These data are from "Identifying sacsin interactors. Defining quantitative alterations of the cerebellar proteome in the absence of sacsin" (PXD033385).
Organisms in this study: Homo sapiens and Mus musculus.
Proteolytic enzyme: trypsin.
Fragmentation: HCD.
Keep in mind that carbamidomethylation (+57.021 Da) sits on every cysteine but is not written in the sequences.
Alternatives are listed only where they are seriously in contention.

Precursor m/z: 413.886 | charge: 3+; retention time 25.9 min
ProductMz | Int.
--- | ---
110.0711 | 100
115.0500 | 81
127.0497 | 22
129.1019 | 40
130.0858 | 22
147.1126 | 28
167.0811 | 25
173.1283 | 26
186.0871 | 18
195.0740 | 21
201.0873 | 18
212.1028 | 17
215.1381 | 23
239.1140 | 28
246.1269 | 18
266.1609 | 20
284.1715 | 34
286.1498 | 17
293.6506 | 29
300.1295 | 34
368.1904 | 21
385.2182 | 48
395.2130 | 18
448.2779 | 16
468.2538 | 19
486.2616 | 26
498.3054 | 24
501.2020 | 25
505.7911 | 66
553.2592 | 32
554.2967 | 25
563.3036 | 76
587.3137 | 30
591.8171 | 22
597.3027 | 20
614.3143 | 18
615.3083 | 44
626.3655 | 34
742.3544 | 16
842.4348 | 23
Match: GGDDRIGALTHK
Reliability: 99%
Formula: C51H86N18O18 | Share of listed intensity explained: 61% | Cleavage: one end was not made by the enzyme | Residues the ladder does not order: G7-A8
Fragment annotation:
- 147.1126: y_1+
- 284.1715: y_2+
- 385.2182: y_3+
- 498.3054: y_4+
- 626.3655: y_6+
- 448.2779: y_8++
- 505.7911: y_9++
- 563.3036: y_10++
- 591.8171: y_11++
- 115.0500: b_2+
- 501.2020: b_5+
- 742.3544: b_8+
- 129.1019: y_1-H2O+
- 130.0858: y_1-NH3+
- 266.1609: y_2-H2O+
- 368.1904: y_3-NH3+
- 554.2967: y_10-H2O++
- 215.1381: internal LT
- 239.1140: internal TH
- 110.0711: imm. H